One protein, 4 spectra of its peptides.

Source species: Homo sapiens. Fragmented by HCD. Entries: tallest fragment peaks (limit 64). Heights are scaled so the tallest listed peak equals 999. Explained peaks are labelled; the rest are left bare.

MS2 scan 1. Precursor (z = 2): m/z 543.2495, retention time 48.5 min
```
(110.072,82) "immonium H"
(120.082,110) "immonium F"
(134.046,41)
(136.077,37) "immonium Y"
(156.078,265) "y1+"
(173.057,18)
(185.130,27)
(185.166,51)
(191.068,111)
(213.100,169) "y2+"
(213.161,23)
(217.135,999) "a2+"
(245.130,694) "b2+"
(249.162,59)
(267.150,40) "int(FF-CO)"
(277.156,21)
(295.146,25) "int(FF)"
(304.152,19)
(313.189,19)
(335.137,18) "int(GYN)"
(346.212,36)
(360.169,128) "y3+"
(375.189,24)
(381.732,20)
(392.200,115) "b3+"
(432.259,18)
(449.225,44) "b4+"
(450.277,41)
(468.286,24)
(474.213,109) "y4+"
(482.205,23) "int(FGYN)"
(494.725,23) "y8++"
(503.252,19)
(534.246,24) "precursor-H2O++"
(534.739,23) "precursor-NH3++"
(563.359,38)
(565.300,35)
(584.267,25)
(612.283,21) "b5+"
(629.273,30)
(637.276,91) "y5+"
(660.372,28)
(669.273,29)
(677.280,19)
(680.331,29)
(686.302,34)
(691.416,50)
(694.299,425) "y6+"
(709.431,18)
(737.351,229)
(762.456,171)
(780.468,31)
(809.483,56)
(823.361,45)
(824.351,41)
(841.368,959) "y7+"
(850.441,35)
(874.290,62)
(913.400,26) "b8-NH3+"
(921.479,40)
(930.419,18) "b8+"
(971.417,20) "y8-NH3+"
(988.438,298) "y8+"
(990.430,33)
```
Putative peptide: PFFGYNFGH (confidence 0.99)

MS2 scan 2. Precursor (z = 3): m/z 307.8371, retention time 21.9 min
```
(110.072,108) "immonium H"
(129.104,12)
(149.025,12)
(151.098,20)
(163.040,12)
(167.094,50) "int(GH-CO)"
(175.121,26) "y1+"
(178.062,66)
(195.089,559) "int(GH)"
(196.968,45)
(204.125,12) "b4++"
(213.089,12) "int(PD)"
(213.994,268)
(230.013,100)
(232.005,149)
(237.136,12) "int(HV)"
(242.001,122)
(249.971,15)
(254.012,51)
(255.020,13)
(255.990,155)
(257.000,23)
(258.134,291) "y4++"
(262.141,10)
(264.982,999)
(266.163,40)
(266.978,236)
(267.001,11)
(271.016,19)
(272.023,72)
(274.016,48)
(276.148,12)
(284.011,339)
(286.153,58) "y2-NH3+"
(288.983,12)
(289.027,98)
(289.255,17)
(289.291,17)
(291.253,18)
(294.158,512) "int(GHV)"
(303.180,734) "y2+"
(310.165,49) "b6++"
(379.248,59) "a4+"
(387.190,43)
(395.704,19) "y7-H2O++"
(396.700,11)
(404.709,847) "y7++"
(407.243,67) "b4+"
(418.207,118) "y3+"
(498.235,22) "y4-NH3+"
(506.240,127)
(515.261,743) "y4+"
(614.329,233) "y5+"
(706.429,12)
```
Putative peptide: IGHVPDQR (confidence 0.99)

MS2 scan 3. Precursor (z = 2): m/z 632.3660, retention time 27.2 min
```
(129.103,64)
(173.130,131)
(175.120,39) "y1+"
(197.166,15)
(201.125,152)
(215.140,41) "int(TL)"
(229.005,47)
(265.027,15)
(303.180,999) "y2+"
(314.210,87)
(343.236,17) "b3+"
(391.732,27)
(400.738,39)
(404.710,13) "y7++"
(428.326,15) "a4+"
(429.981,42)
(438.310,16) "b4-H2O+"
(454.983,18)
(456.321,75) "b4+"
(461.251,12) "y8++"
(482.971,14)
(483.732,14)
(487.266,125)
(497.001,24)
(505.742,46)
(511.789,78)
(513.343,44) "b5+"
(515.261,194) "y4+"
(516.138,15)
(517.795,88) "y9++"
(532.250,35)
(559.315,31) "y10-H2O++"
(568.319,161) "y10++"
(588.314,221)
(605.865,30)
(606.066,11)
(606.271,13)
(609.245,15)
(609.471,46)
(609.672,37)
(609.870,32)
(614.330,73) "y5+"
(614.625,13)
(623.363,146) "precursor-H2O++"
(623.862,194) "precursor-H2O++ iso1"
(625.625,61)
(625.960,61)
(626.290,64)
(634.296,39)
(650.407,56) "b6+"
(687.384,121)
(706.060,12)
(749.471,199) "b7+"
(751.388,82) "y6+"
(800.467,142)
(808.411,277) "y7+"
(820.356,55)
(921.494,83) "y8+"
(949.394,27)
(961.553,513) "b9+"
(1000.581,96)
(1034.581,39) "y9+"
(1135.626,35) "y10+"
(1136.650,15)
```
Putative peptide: KTLIGHVPDQR (confidence 0.99)

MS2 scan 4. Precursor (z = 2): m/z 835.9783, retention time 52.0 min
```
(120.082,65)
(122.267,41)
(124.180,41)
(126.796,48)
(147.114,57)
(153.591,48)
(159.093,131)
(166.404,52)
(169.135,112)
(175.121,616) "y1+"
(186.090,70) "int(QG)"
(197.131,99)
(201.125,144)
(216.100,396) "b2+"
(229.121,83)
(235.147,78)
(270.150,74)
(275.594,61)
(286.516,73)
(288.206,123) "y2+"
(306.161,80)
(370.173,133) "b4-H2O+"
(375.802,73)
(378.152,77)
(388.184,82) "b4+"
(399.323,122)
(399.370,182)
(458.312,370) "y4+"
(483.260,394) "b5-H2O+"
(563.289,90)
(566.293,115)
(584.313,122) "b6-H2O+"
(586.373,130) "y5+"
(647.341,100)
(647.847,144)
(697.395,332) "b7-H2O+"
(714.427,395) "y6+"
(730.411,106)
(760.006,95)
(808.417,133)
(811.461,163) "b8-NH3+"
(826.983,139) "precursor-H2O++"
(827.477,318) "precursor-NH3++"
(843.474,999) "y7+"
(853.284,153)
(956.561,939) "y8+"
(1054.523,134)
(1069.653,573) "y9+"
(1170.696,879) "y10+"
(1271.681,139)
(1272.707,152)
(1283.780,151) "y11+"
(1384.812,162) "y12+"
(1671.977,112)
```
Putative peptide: NTATLTLLEQQGLIR (confidence 0.99)

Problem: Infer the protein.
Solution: Phosphoenolpyruvate carboxykinase [GTP], mitochondrial (PCK2, Q16822).

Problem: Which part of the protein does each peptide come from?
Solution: NTATLTLLEQQGLIR (70-84), KTLIGHVPDQR (234-244), IGHVPDQR (237-244), PFFGYNFGH (502-510).

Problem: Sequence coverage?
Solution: Sequence coverage: 35/640 residues, 5%.